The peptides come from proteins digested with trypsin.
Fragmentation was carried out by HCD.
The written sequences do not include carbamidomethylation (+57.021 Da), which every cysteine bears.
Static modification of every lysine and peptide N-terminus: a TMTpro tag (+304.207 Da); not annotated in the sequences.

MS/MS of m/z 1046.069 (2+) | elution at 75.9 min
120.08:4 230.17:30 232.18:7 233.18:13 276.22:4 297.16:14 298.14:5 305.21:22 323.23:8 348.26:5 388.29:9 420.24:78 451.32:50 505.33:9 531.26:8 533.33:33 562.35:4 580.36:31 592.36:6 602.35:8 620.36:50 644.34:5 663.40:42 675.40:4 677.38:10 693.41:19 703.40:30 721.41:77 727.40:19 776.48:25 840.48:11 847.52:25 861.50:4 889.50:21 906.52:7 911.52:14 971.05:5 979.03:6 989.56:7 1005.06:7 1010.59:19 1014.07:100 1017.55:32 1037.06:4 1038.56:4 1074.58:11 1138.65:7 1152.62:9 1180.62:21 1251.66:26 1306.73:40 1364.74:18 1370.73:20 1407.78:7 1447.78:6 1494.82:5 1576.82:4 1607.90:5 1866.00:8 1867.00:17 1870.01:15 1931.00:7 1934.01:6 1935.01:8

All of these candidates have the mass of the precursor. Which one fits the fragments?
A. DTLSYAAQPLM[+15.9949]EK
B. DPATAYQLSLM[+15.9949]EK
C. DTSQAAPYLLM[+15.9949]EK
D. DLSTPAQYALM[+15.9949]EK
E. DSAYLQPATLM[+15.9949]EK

Candidate D.

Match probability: 99%
Interpreted peaks: [(297.16, "internal-PAQ"), (305.21, "whole tag"), (420.24, "b1"), (451.32, "y1"), (505.33, "a2"), (531.26, "internal-PAQYA"), (533.33, "b2"), (562.35, "y2-H2O"), (580.36, "y2"), (592.36, "a3"), (602.35, "b3-H2O"), (620.36, "b3"), (644.34, "internal-PAQYAL"), (663.40, "y3-CH4SO"), (693.41, "a4"), (703.40, "b4-H2O"), (721.41, "b4"), (727.40, "y3"), (776.48, "y4-CH4SO"), (840.48, "y4"), (847.52, "y5-CH4SO"), (861.50, "a6"), (889.50, "b6"), (911.52, "y5"), (989.56, "a7"), (1010.59, "y6-CH4SO"), (1014.07, "parent-CH4SO++"), (1017.55, "b7"), (1037.06, "parent-H2O++"), (1074.58, "y6"), (1138.65, "y7-CH4SO"), (1152.62, "a8"), (1180.62, "b8"), (1251.66, "b9"), (1306.73, "y9-CH4SO"), (1364.74, "b10"), (1370.73, "y9"), (1407.78, "y10-CH4SO"), (1447.78, "b11-CH4SO"), (1494.82, "y11-CH4SO"), (1576.82, "b12-CH4SO"), (1607.90, "y12-CH4SO")]